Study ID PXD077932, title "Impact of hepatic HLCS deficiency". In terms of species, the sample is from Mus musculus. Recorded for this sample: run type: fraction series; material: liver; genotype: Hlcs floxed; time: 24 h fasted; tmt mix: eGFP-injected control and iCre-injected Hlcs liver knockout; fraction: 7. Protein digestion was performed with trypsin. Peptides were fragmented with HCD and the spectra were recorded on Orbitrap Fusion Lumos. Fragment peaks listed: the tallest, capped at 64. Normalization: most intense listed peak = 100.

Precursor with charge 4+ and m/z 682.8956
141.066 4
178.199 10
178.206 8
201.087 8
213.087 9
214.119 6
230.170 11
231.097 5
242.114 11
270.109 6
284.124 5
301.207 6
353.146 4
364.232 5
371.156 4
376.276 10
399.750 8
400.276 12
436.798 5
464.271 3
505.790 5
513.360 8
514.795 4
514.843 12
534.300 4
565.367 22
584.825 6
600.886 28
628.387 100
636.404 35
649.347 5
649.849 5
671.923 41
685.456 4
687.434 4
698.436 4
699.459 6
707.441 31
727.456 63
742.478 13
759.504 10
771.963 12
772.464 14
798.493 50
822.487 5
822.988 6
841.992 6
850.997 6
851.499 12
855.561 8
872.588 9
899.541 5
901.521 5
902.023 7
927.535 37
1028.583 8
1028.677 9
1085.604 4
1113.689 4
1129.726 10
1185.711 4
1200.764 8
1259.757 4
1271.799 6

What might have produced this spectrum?
  (+229.16)-AVLDVAETGTEAAAATGVIGGIRK(+229.16): confident, 99%

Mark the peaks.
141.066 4 ?
178.199 10 ?
178.206 8 ?
201.087 8 int. AE
213.087 9 int. ET-H2O
214.119 6 int. AAA
230.170 11 cleaved tag
231.097 5 int. ET
242.114 11 ?
270.109 6 ?
284.124 5 ?
301.207 6 b1
353.146 4 ?
364.232 5 ?
371.156 4 ?
376.276 10 y1
399.750 8 ?
400.276 12 b2
436.798 5 y6^2+
464.271 3 ?
505.790 5 ?
513.360 8 b3
514.795 4 ?
514.843 12 y8^2+
534.300 4 ?
565.367 22 y9^2+
584.825 6 ?
600.886 28 y10^2+
628.387 100 b4
636.404 35 y11^2+
649.347 5 ?
649.849 5 ?
671.923 41 y12^2+
685.456 4 y4-NH3
687.434 4 ?
698.436 4 y13-H2O^2+
699.459 6 a5
707.441 31 y13^2+
727.456 63 b5
742.478 13 y5-NH3
759.504 10 y5
771.963 12 y14^2+
772.464 14 y14^2+ 13C
798.493 50 b6
822.487 5 y15^2+
822.988 6 y15^2+ 13C
841.992 6 y16-H2O^2+
850.997 6 y16^2+
851.499 12 ?
855.561 8 y6-NH3
872.588 9 y6
899.541 5 a7
901.521 5 y17^2+
902.023 7 y17^2+ 13C
927.535 37 b7
1028.583 8 b8
1028.677 9 y8
1085.604 4 b9
1113.689 4 ?
1129.726 10 y9
1185.711 4 ?
1200.764 8 y10
1259.757 4 ?
1271.799 6 y11